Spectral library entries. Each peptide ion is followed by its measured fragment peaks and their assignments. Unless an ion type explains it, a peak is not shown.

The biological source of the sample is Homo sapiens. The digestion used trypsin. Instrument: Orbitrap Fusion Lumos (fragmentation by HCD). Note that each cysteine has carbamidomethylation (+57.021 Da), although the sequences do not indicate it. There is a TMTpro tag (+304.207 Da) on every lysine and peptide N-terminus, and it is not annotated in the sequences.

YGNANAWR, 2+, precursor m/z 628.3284
159.09	44	immonium W
175.12	68	y(1)
305.21	54	cleaved tag
344.17	28	y(2)-17
361.20	15	y(2)
432.23	15	y(3)
440.28	12	a(1)
468.28	46	b(1)
529.25	25	y(4)-17
619.32	16	prec-18^2+
619.82	33	prec-17^2+
639.34	42	b(3)
710.38	33	b(4)
788.38	39	y(7)
824.42	60	b(5)
895.46	100	b(6)
How sure: 0.99